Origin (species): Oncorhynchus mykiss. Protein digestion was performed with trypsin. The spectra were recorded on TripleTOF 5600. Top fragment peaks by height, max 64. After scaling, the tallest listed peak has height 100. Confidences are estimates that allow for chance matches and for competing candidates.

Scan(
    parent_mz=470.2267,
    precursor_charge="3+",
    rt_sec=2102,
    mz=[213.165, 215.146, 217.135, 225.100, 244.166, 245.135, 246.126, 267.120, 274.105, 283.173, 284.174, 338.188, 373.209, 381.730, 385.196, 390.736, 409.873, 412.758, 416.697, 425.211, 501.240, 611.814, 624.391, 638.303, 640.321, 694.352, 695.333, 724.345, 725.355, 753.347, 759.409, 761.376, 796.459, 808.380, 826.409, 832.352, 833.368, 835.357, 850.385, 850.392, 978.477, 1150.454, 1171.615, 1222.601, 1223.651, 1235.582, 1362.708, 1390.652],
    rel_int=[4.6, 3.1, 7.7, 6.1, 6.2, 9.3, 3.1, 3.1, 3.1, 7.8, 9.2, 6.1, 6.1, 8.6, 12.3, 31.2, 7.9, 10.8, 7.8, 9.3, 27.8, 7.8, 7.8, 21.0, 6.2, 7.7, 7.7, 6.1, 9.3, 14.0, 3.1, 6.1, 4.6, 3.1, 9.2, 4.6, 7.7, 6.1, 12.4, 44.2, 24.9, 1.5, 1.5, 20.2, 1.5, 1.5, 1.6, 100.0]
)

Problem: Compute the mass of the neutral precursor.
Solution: First m/z − 1.00728, then × 3: 1407.658 Da.

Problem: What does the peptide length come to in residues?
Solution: It has 11 residues.

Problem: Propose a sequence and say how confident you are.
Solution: EGPFKPDHYRY
Chance of being right: 99%

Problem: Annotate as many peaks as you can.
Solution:
* 338.188 = y_2
* 416.697 = y_6-H2O^2+
* 501.240 = y_3
* 611.814 = y_9^2+
* 638.303 = y_4
* 640.321 = y_10^2+
* 753.347 = b_7-H2O
* 833.368 = y_6-NH3
* 850.385 = y_6
* 978.477 = y_7
* 1222.601 = y_9

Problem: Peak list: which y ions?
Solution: y2, y3, y4, y6, y7, y9 and y10.

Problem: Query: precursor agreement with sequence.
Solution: Taking 470.2263 as the calculated m/z, the error equals +0.8 ppm.

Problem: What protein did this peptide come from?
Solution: adenosylhomocysteinase (LOC110527644, A0A8C7LPT5), residues 440 to 450.

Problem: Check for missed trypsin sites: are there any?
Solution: 1, namely after R10.